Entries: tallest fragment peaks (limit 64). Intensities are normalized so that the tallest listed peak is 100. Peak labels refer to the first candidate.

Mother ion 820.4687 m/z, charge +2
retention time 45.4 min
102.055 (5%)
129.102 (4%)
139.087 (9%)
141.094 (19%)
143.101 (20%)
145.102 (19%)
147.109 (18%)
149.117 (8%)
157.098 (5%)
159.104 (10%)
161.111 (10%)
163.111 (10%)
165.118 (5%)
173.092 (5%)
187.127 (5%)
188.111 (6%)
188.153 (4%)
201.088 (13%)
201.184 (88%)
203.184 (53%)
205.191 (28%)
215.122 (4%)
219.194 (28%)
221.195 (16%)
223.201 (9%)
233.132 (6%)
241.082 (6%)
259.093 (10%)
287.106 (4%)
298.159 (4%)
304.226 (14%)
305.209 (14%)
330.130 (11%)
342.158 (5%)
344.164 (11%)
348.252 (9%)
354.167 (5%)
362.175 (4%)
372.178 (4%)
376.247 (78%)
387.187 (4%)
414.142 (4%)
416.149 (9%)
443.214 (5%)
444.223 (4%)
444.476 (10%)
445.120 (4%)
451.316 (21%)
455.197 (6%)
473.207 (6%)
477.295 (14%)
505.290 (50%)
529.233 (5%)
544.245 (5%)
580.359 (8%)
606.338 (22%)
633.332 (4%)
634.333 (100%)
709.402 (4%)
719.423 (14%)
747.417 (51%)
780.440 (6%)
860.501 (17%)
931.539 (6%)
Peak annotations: b3 at 634.333; b1 at 376.247; b4 at 747.417; b2 at 505.290; a3 at 606.338; y1 at 451.316; b5 at 860.501; tag ion at 305.209; a4 at 719.423; a2 at 477.295; internal-AEE at 330.130; a1 at 348.252; y2 at 580.359; y4 at 780.440; b6 at 931.539; internal-EEL-18 at 354.167; internal-LAEE at 443.214; immonium E at 102.055; internal-EEL at 372.178; y3 at 709.402
Interpretation: [iTRAQ8plex]-AEELLAEEK[iTRAQ8plex] (99%)
Modified residues: an iTRAQ 8-plex tag on the N-terminus and an iTRAQ 8-plex tag on K9 | Precursor error: -3.7 ppm | Intensity explained: 46% | Bonds covered: 8 of 8 | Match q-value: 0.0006 | Protein match: Dynamin-1-like protein (Dnm1l, O35303) | Protein positions: 617-625 | Residues the ladder does not order: none

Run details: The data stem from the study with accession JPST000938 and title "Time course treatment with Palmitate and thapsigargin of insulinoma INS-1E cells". The biological source of the sample is Rattus rattus. Proteolytic enzyme: trypsin. The instrument in this experiment was LTQ Orbitrap Velos; ions were fragmented by HCD.